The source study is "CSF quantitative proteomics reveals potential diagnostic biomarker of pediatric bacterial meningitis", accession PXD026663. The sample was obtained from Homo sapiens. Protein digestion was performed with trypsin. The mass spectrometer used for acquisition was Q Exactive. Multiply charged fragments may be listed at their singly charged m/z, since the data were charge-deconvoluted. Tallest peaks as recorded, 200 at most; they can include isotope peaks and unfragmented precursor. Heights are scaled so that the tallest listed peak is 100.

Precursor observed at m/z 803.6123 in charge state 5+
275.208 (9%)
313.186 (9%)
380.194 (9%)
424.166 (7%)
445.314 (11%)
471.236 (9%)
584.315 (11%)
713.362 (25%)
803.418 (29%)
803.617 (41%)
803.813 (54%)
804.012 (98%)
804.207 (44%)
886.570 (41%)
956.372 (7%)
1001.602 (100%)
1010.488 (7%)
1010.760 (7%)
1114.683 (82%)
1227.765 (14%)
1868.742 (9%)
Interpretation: SFVHLEPMSHELPC[Carbamidomethyl]GHTQTVQAHYILN[Deamidated]GGTLLGLKK
Certainty: 90%
Modifications: carbamidomethylation on C14 and deamidation on N27 | Formula: C179H281N49O52S2 | Calculated monoisotopic mass: 4013.0292 Da | Matched intensity: 89% | Bonds covered: 9 of 35 | Protein's organism: Homo sapiens | Measured neutral mass: 4013.025 Da | Residues whose order the peaks leave open: S1-H4, P7-Y24, G28-L32, G33-L34
Explained peaks: y(2) = 275.208; HLE internal = 380.194; y(4) = 445.314; b(4) = 471.236; b(5) = 584.315; b(6) = 713.362; precursor^5 = 803.617; precursor^5 13C = 803.813; precursor^5 13C2 = 804.012; precursor^5 13C3 = 804.207; y(9) = 886.570; y(10) = 1001.602; b(9)-H2O = 1010.488; y(11) = 1114.683; y(12) = 1227.765